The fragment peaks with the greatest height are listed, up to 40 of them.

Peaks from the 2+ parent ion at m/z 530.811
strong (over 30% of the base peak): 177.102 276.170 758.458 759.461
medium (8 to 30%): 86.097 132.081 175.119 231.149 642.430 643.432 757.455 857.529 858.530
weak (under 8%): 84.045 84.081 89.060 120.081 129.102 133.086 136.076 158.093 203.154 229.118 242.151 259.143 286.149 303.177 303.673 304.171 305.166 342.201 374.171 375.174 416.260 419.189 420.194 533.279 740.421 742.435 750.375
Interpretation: (+57.02)-FVDLLLQR
Reliability: 60%
Alternative assignments: other (40%)
Neutral mass: 1059.607 Da
Explained peaks: 177.10 = a1, 276.17 = a2, 757.46 = y6, 86.10 = imm. L/I, 175.12 = y1, 642.43 = y5, 416.26 = y3, 120.08 = imm. F, 419.19 = b3, 286.15 = y2-NH3, 342.20 = int DLL, 304.17 = b2, 303.18 = y2, 84.05 = imm. Q-NH3, 740.42 = b6-H2O, 229.12 = int DL, 242.15 = int LQ, 158.09 = y1-NH3

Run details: Taxon: Burkholderia sp. H5.7(2011). Conditions of this sample: strain: SRS-46; genome: SAMN08567954; material: cells; treatment: uranyl nitrate; dose: 1000 µM uranium; time: 1 day; medium: 4 M medium with 0.04% yeast extract. Digestion of the proteins employed trypsin. Acquisition was done on Q Exactive.